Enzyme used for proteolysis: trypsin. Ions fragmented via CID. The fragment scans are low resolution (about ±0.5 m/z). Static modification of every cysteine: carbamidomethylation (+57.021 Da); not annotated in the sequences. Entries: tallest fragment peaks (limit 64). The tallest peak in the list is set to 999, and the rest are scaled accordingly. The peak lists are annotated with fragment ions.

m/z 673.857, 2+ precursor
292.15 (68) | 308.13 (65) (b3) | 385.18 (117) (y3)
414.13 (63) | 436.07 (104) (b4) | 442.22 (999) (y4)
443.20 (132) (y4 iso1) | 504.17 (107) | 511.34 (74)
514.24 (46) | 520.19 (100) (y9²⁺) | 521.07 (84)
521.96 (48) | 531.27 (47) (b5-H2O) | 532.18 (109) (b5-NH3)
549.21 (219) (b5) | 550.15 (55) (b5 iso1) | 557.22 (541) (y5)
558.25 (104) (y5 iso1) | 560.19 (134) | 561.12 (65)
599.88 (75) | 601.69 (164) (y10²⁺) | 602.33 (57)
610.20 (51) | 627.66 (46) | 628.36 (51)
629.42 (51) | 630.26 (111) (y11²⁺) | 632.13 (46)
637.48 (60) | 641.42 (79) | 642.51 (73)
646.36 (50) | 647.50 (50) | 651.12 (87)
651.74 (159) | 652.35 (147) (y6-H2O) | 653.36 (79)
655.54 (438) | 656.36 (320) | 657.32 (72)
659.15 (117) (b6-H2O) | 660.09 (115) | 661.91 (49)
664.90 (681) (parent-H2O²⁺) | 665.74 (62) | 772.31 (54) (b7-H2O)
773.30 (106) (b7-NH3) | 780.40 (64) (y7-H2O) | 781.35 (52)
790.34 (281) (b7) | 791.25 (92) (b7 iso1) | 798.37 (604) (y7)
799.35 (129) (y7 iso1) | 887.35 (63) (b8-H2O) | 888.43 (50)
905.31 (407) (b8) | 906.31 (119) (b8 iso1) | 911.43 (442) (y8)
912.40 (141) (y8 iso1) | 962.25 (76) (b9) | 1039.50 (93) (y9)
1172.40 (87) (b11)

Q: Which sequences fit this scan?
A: SGYQLQLDGPLR, probability 0.99

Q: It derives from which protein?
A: Protein AsmA (asmA, P28249), residues 43 to 54.

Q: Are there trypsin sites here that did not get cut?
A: There are none.

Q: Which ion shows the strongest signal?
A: Peak at m/z 442.22, assigned y4: the last 4 residues (GPLR), charge 1+.